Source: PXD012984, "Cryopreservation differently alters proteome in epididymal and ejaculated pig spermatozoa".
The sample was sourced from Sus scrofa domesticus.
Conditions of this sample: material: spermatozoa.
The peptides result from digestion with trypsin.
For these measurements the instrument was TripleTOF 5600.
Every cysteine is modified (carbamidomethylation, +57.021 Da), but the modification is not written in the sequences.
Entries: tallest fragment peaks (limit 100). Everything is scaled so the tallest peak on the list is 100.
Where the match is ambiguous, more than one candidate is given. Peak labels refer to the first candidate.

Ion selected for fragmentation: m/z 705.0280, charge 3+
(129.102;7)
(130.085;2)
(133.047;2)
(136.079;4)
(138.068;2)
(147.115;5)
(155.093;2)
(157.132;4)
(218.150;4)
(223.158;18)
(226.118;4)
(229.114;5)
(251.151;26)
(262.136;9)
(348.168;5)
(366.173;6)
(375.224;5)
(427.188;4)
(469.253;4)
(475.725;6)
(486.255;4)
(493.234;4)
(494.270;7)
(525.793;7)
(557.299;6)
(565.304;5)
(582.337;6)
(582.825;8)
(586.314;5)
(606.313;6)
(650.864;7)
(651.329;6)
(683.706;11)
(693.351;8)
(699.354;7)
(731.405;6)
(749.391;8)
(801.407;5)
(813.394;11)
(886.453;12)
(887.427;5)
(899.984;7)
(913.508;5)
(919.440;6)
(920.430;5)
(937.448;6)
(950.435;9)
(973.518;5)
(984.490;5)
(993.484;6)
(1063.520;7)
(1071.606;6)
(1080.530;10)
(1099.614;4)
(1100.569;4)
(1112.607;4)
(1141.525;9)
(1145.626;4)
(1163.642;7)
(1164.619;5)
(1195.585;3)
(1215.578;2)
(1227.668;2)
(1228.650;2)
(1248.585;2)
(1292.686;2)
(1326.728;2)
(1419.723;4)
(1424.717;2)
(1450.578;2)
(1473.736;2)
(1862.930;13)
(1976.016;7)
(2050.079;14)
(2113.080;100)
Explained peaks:
y(1) 147.12
y(2) 262.14
y(3) 375.22
y(6) 813.39
y(7) 950.44
y(7)^2 475.73
y(8) 1063.52
y(11) 1419.72
y(15) 1862.93
y(16) 1976.02
b(2) 251.15
b(3) 366.17
b(4) 494.27
b(5) 565.30
b(9)^2 525.79
b(10) 1163.64
b(11)^2 650.86
y(1)-H2O 129.10
y(1)-NH3 130.09
y(4)-NH3 486.26
y(9)-CH4SO 1112.61
y(13)-H2O^2 801.41
b(3)-H2O 348.17
b(8)-NH3 920.43
b(10)-H2O 1145.63
a(2) 223.16
prec-NH3^3 699.35
prec 2113.08
Possible peptides:
1. HLDKAEKDILHYM[+15.9949]QIDK, probability 0.99
Modifications: oxidation on M13; Chemical formula: C93H149N25O29S; Mass error: -2.5 ppm; Share of listed intensity explained: 56%; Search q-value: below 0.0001; Source protein: Hyaluronidase (SPAM1, A0A8D0XRK2); Taxon: Sus scrofa; Order taken from the database: K7-I9, Y12-Q14